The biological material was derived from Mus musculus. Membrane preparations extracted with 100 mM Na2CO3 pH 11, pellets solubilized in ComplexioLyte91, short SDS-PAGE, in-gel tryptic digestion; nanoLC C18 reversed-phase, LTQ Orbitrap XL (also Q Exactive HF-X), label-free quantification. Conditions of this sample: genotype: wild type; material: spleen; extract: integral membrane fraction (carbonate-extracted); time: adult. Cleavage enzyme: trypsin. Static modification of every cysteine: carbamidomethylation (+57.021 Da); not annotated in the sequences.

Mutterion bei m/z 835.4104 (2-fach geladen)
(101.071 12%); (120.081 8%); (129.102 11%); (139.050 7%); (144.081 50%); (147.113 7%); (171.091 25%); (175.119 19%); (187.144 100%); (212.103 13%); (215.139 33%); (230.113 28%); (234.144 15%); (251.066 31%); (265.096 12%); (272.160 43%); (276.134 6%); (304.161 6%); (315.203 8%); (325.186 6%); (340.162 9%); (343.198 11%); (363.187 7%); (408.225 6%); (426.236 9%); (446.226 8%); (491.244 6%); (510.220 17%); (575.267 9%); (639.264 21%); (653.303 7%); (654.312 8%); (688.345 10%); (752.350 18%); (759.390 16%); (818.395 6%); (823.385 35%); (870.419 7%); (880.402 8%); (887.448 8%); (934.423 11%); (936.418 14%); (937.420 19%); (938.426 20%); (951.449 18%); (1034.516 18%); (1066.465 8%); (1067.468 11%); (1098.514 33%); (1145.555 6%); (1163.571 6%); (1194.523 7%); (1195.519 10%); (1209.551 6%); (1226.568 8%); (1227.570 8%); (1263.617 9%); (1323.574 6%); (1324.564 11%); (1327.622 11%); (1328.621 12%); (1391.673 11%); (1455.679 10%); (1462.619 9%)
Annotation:
- Q immonium, 101.071
- F immonium, 120.081
- y1-H2O, 129.102
- y1, 147.113
- a2, 187.144
- internal TQ-H2O, 212.103
- b2, 215.139
- internal TQ, 230.113
- y2, 234.144
- b3, 272.160
- internal QF, 276.134
- a4, 315.203
- b4-H2O, 325.186
- b4, 343.198
- y3, 363.187
- b5-H2O, 426.236
- y4-CH4SO, 446.226
- y4, 510.220
- y5-CH4SO, 575.267
- y5, 639.264
- y6, 752.350
- y7-CH4SO, 759.390
- y7, 823.385
- y8-CH4SO, 887.448
- y8-NH3, 934.423
- y8, 951.449
- y9-CH4SO, 1034.516
- y9, 1098.514
- y10-NH3, 1209.551
- y10, 1226.568
- y10 13C, 1227.570
- y11-CH4SO, 1263.617
- y11, 1327.622
- y11 13C, 1328.621
- y13-CH4SO, 1391.673
- y13, 1455.679
Ranking:
* TLGATQFQALEM[Oxidation]ESK - near certain, 99%
Precursor mass error: +2.0 ppm; Share of listed intensity explained: 64%; Bond coverage: 13 of 14; Protein: Polyprenal reductase (Srd5a3, Q9WUP4); Residues: 114-128; Organism: Mus musculus; Measured neutral mass: 1668.806 Da; Residues whose order the peaks leave open: T1-L2